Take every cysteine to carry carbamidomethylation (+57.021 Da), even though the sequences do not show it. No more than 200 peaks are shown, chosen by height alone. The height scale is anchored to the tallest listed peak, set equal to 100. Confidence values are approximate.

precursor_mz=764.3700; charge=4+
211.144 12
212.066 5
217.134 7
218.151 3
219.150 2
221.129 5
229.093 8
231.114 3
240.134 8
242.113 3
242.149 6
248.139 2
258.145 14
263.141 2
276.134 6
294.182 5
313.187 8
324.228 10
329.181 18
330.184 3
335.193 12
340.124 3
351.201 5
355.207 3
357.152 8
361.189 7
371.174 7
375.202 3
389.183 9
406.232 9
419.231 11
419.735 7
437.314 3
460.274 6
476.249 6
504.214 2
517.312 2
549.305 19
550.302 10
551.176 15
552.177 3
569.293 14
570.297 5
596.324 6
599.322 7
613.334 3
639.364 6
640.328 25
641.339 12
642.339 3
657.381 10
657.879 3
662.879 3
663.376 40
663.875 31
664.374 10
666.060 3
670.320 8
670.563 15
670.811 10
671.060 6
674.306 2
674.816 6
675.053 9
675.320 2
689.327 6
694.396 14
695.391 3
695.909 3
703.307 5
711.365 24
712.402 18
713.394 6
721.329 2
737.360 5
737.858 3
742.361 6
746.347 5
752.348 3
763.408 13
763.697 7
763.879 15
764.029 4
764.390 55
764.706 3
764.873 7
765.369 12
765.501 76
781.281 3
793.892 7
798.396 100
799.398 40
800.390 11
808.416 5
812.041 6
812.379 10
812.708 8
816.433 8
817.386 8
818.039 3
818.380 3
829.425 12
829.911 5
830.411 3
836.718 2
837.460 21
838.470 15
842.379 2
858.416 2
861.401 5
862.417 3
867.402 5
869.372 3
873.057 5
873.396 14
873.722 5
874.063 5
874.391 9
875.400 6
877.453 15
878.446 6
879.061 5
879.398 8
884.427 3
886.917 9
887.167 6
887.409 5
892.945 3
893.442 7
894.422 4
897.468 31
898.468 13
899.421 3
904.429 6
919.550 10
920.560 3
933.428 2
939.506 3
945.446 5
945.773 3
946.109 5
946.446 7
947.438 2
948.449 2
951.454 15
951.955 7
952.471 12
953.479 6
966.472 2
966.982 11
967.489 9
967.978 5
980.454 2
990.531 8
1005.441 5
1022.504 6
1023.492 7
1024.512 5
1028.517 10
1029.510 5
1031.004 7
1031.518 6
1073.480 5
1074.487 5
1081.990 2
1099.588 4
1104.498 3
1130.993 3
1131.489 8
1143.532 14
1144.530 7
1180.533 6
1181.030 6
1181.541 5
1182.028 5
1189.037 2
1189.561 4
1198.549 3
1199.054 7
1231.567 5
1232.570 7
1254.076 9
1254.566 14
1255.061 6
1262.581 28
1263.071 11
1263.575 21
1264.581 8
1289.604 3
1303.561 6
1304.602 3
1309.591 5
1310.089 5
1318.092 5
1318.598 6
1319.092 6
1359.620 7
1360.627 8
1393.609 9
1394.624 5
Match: [Gln->pyro-Glu]-QPSVVDRVASMPLISSTCDMVSAAYASTK (highly likely)
Mods: cyclisation to pyroglutamate on the N-terminus | Elemental formula: C129H212N34O45S3 | Monoisotopic mass: 3053.4508 Da | Explained intensity: 25% | Bond coverage: 11 of 28 | Protein match: Perilipin-3 (PLIN3, O60664) | Protein positions: 22-50 | Observed mass: 3053.451 Da | Order not shown by the fragments: Q1-M11, P12-T17, S27-K29
Ions assigned: 240.134 internal-VAS-H2O | 258.145 internal-VAS | 324.228 internal-PLI | 329.181 internal-VSAA | 330.184 internal-VSAA 13C | 335.193 y3 | 389.183 internal-VASM | 406.232 y4 | 476.249 b5-H2O | 569.293 y5 | 570.297 y5 13C | 640.328 y6 | 711.365 y7 | 798.396 y8 | 799.398 y8 13C | 894.422 y17-NH3 2+ | 897.468 y9 | 898.468 y9 13C | 951.454 y18 2+ | 951.955 y18 2+ 13C | 1028.517 y10 | 1143.532 y11 | 1144.530 y11 13C | 1199.054 b23-H2O 2+ | 1303.561 y12 | 1360.627 b26 2+

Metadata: The sample originates from Homo sapiens. Sample details: material: glioblastoma cell line cells. Peptides were fragmented with HCD.